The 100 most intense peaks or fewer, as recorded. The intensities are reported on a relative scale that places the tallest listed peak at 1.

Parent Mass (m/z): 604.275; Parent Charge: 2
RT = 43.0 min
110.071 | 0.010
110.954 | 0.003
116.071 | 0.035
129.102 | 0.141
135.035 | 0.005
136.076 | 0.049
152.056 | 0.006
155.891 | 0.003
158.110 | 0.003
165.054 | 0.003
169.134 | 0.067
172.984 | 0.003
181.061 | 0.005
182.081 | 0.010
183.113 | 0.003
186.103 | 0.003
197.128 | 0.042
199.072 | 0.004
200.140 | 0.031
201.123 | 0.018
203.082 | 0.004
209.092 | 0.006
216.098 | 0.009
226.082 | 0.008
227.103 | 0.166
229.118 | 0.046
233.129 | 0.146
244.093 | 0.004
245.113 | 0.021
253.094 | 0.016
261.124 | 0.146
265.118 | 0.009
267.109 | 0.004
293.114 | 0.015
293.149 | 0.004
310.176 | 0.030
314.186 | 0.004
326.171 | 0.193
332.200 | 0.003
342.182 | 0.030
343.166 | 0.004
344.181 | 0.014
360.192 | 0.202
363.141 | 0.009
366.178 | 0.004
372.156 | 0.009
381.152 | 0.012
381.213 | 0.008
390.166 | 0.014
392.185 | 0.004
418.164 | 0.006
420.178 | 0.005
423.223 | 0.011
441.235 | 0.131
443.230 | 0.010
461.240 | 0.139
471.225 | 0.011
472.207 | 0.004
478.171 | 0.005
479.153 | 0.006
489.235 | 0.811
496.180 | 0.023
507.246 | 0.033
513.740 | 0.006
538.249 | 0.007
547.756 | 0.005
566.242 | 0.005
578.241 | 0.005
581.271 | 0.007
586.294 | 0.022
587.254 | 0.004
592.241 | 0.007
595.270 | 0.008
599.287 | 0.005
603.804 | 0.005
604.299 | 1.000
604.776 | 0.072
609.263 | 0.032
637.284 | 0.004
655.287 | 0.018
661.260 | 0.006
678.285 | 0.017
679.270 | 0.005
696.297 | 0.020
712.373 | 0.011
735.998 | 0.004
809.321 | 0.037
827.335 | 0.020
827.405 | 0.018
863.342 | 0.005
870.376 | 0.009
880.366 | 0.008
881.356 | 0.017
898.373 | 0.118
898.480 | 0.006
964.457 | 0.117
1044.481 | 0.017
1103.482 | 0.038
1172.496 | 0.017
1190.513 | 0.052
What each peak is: 182.081: y1 | 310.176: y2 | 381.213: y3 | 599.287: y5 | 712.373: y6 | 827.405: y7 | 964.457: y8 | 244.093: b2 | 381.152: b3 | 496.180: b4 | 609.263: b5 | 696.297: b6 | 827.335: b7 | 898.373: b8 | 513.740: b9(2+) | 293.149: y2-NH3 | 581.271: y5-H2O | 538.249: y9-H2O(2+) | 226.082: b2-H2O | 363.141: b3-H2O | 478.171: b4-H2O | 479.153: b4-NH3 | 592.241: b5-NH3 | 678.285: b6-H2O | 679.270: b6-NH3 | 809.321: b7-H2O | 880.366: b8-H2O | 216.098: a2 | 870.376: a8 | 595.270: parent-H2O(2+) | 110.071: immonium H | 136.076: immonium Y
Candidate: NEHDLSMAKY
Posterior probability: 0.99
Molecular formula: C51H78N14O18S; Calculated mass: 1206.5339 Da; Matched intensity: 14%; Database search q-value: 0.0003; Protein match: DCC-interacting protein 13-beta (APPL2, Q8NEU8); Residues: 138-147; Taxon: Homo sapiens; Measured neutral mass: 1206.535 Da; Order not fixed by the main ion series: N1-E2

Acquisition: This one is from Homo sapiens. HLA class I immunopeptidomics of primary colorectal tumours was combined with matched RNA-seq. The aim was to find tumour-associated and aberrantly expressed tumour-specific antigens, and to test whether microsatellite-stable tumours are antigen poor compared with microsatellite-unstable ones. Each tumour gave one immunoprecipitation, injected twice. Conditions of this sample: material: primary tumor tissue (large intestine); clinical group: colorectal adenocarcinoma; extract: HLA class I peptides (W6/32 immunoprecipitation). The samples were not digested with a protease. Tandem mass spectra were obtained on Orbitrap Ascend.